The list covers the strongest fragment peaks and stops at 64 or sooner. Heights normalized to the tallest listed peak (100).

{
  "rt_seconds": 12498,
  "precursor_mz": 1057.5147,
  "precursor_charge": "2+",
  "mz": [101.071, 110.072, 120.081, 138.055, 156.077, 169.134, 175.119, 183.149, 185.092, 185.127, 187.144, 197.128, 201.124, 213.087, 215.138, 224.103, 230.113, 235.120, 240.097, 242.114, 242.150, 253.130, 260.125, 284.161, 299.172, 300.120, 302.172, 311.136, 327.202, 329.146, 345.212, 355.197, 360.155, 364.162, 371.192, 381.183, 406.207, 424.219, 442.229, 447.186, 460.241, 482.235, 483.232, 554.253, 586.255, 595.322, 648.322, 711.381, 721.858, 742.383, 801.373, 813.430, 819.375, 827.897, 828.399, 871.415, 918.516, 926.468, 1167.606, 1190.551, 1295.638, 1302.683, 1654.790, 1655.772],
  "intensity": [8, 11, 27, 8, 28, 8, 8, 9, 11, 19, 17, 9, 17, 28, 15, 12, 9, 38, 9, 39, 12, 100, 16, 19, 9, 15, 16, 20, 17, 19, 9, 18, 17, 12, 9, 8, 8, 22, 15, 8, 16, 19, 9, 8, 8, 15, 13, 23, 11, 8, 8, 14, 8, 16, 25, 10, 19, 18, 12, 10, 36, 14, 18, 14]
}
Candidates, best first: {"ASTLSPDFPEQQAFLTQPH": "confident, 99%"}
Modifications: none
Theoretical neutral mass: 2113.0116 Da
Error: +1.5 ppm
Matched intensity: 69%
Cleavages seen: 12 of 18
Organism: Homo sapiens
Measured neutral mass: 2113.015 Da
Peak assignments: y1 at 156.08, y2 at 253.13, y3 at 381.18, y4 at 482.24, y5 at 595.32, y6 at 742.38, y7 at 813.43, y11 at 1295.64, y11++ at 648.32, y12++ at 721.86, y14 at 1654.79, y14++ at 827.90, y15++ at 871.42, b3 at 260.13, b5 at 460.24, y2-H2O at 235.12, y3-NH3 at 364.16, b3-H2O at 242.11, b4-H2O at 355.20, b5-H2O at 442.23, b8-H2O at 801.37, internal-SP at 185.09, internal-TL-CO at 187.14, internal-TL-H2O at 197.13, internal-LS at 201.12, internal-PD at 213.09, internal-TL at 215.14, internal-TQ at 230.11, internal-STL-H2O at 284.16, internal-SPD at 300.12, internal-STL at 302.17, internal-PDF at 360.16, internal-SPDF at 447.19, internal-PEQQA at 554.25, internal-PDFPE at 586.26, Q immonium at 101.07, H immonium at 110.07, F immonium at 120.08, y14++ M+1 at 828.40

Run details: Origin (species): Homo sapiens. Sample details: material: formalin-fixed paraffin-embedded tumor tissue; clinical group: diffuse large B-cell lymphoma; mixed: patient tumor and super-SILAC cell line standard; extract: tryptic peptides, strong anion exchange fractionation. Note that fragmentation was by HCD.